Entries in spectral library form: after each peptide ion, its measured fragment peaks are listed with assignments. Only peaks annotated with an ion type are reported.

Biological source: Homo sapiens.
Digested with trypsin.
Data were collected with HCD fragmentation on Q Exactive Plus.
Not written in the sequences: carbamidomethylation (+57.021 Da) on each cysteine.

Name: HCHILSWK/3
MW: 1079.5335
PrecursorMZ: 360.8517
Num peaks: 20
110.07 93 immonium H
129.10 59 y1-H2O
130.09 58 y1-NH3
133.04 5 immonium C(cam)
147.11 74 y1
159.09 100 immonium W
218.08 25 b3^2
270.10 3 a2
274.62 13 b4^2
298.10 37 b2
316.17 6 y2-NH3
331.16 4 b5^2
333.19 29 y2
365.68 7 b6-H2O^2
374.68 5 b6^2
417.14 45 b3-H2O
420.22 41 y3
435.16 48 b3
533.31 22 y4
548.24 17 b4
Confidence in the match: very strong, 99%

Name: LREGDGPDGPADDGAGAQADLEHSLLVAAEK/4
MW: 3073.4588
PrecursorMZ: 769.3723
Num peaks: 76
101.07 16 immonium Q
110.07 9 immonium H
127.09 10 b2-NH3^2
129.07 8 internal GA
129.10 14 y1-H2O
130.09 11 y1-NH3
141.10 13 internal PA-CO
147.11 18 y1
155.08 12 internal GP
169.10 11 internal PA
199.18 7 internal LL-CO
200.10 7 internal AQ
226.12 7 internal GPA
227.18 5 internal LL
253.17 17 b2-NH3
257.12 9 internal GAQ
258.15 10 y2-H2O
270.11 14 internal DGP
270.19 10 b2
276.15 13 y2
284.12 22 internal PAD
288.08 5 internal DDG
315.13 7 internal QAD
327.13 5 internal GDGP
328.16 5 internal AGAQ
341.15 10 internal DGPA
347.19 21 y3
399.15 14 internal PADD
418.23 35 y4
420.69 5 b8^2
428.21 6 internal QADL
440.20 7 b9-H2O^2
449.21 9 b9^2
456.17 8 internal PADDG
456.25 5 b4
484.28 6 y9^2
488.73 8 b10-H2O^2
497.73 11 b10^2
517.30 16 y5
571.28 47 b5
581.76 5 b12-H2O^2
605.34 6 y11^2
610.29 5 b6-H2O
628.31 51 b6
630.38 8 y6
662.86 6 y12^2
676.79 5 b14^2
698.38 12 y13^2
725.36 5 b7
726.69 28 y22^3
743.46 5 y7
753.39 5 y14-H2O^2
753.89 15 y14-NH3^2
762.41 11 y14^2
797.92 14 y15^2
822.37 8 b8-H2O
826.44 50 y16^2
830.50 15 y8
840.38 40 b8
861.95 15 y17^2
869.41 11 a9
879.39 9 b9-H2O
890.46 37 y18^2
897.40 100 b9
939.47 5 y19-NH3^2
947.98 25 y19^2
967.56 20 y9
996.47 8 y20-H2O^2
1005.49 33 y20^2
1089.54 6 y22^2
1096.60 13 y10
1180.51 5 b12
1209.68 9 y11
1324.72 13 y12
1395.76 10 y13
1523.79 5 y14
Confidence in the match: very strong, 99%